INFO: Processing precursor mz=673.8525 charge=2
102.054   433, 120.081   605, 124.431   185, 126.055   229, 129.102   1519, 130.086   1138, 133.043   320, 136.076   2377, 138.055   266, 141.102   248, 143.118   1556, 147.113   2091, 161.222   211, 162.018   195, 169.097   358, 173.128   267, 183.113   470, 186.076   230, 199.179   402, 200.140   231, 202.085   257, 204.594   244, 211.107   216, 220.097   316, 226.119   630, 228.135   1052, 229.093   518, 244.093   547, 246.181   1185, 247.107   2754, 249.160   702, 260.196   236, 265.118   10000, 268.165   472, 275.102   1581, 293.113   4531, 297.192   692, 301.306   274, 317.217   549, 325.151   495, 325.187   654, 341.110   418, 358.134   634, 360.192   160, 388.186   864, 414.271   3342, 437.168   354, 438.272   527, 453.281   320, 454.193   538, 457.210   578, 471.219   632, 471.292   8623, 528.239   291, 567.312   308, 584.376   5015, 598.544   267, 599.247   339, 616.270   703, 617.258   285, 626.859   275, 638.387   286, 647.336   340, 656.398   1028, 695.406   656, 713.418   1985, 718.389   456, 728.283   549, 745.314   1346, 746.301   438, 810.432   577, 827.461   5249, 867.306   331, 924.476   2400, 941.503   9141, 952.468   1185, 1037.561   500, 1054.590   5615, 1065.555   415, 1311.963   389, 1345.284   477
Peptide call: EYLNNELGPAVK (99%)
Bond coverage: 10 of 11 | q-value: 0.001 | Observed mass: 1345.690 Da | Stretches of unproven order: E1-Y2
Interpreted peaks: 147.113 -> y1; 246.181 -> y2; 317.217 -> y3; 414.271 -> y4; 471.292 -> y5; 584.376 -> y6; 713.418 -> y7; 827.461 -> y8; 941.503 -> y9; 1054.590 -> y10; 293.113 -> b2; 129.102 -> y1-H2O; 130.086 -> y1-NH3; 695.406 -> y7-H2O; 810.432 -> y8-NH3; 924.476 -> y9-NH3; 1037.561 -> y10-NH3; 275.102 -> b2-H2O; 388.186 -> b3-H2O; 616.270 -> b5-H2O; 617.258 -> b5-NH3; 745.314 -> b6-H2O; 746.301 -> b6-NH3; 102.054 -> a1; 265.118 -> a2; 141.102 -> internal-PA-CO; 169.097 -> internal-PA; 200.140 -> internal-LN-CO; 226.119 -> internal-GPA; 228.135 -> internal-LN; 229.093 -> internal-NN; 244.093 -> internal-NE; 268.165 -> internal-LGP; 325.187 -> internal-GPAV; 358.134 -> internal-NNE; 471.219 -> internal-LNNE; 136.076 -> immonium Y

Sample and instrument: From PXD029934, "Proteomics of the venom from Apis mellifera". The sample material stems from Apis mellifera. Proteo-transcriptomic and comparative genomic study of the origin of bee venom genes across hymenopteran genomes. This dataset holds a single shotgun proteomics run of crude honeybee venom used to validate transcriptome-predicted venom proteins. Sample details: material: crude venom. The protease here was trypsin. The instrument used was Q Exactive HF-X.